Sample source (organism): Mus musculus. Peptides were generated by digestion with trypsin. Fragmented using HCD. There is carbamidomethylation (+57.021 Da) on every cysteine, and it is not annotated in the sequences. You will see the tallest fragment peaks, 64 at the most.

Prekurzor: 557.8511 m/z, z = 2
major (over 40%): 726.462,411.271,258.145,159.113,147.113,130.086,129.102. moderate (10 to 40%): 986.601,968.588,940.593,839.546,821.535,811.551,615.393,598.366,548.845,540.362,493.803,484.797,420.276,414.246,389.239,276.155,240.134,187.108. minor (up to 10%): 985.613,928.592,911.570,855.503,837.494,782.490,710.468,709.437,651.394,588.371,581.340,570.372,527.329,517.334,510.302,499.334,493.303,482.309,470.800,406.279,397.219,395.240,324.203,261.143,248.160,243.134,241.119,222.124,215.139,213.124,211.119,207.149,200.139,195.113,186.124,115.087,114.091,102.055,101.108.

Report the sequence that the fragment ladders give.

The precursor ion at m/z 557.8511 carries charge 2+, so its neutral mass is 1113.688 Da.

Reading the y ions from the C-terminus, with water plus a proton (19.018) as the start:
y1 147.113: +128.095 = K
y2 276.155: +129.042 = E
y3 389.239: +113.084 = L/I
y4 517.334: +128.095 = K
y5 588.371: +71.037 = A
y? 928.592: +340.221 = residues left unassigned
From the last y ion to the whole peptide (MH+): 186.10 = a gap that may be S + V (this step gives no order)

b ions: N-terminus first, starting mass one proton (1.007):
b2 187.108: +186.101 = a gap that may be S + V (this step gives no order)
b3 258.145: +71.037 = A
b4 414.246: +156.101 = R
b5 527.329: +113.083 = L/I
b6 598.366: +71.037 = A
b7 726.462: +128.096 = K
b8 839.546: +113.084 = L/I
b9 968.588: +129.042 = E
Last b ion to whole peptide (MH+, less water): 128.10 = K

Together the steps give (186.101 Da)ARLAKLEK, with each open stretch written as its mass. Read L as L or I.

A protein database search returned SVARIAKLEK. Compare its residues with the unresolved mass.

Gap 186.101 -> SV (186.100)
Total: 1113.687 Da calculated, 1113.688 Da from the precursor.

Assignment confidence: 99%
Matched peaks: {"129.10": "y1-H2O", "726.46": "b7", "159.11": "a2", "147.11": "y1", "258.15": "b3", "130.09": "y1-NH3", "411.27": "b8-H2O++", "968.59": "b9", "811.55": "a8", "940.59": "a9", "187.11": "b2", "598.37": "b6", "414.25": "b4", "276.16": "y2", "240.13": "b3-H2O", "839.55": "b8", "420.28": "b8++", "821.54": "b8-H2O", "484.80": "b9++", "389.24": "y3", "548.85": "parent-H2O++", "397.22": "b4-NH3", "570.37": "a6", "215.14": "LE-CO internal", "527.33": "b5", "928.59": "y8", "911.57": "y8-NH3", "499.33": "a5", "243.13": "LE internal", "200.14": "AK internal", "102.06": "imm E", "101.11": "imm K", "510.30": "b5-NH3", "588.37": "y5", "517.33": "y4", "581.34": "b6-NH3", "709.44": "b7-NH3"}